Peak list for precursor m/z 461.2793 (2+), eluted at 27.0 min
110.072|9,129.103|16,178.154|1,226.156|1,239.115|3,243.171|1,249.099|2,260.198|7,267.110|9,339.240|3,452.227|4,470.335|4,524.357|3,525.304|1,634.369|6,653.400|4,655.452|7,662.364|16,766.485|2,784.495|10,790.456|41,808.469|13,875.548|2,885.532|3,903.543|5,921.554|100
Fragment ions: imm(H) = 110.072, int(KP) = 226.156, a2 = 239.115, y2-NH3 = 243.171, b2-H2O = 249.099, y2 = 260.198, b2 = 267.110, int(KPL) = 339.240, b4 = 452.227, y4 = 470.335, a6 = 634.369, y6 = 655.452, b6 = 662.364, y7-H2O = 766.485, y7 = 784.495, b7 = 790.456, p = 921.554
Sequences that fit:
- HEGKPLKL 0.99
Calculated mass: 920.5444 Da
Matched intensity: 83%
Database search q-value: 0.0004
Protein match: Golgi reassembly-stacking protein 1 (GORASP1, Q9BQQ3)
Location: 156-163
Protein's organism: Homo sapiens
Order taken from the database: G3-K4, P5-L6

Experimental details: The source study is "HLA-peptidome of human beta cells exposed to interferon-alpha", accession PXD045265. The sample was prepared from Homo sapiens. Conditions of this sample: strain: ECN90 beta-cell line; material: pancreatic beta cells; treatment: interferon-alpha; fraction: even HPLC fractions pool. No digest: the peptides were measured without adding a protease. Analysis was carried out on Q Exactive HF.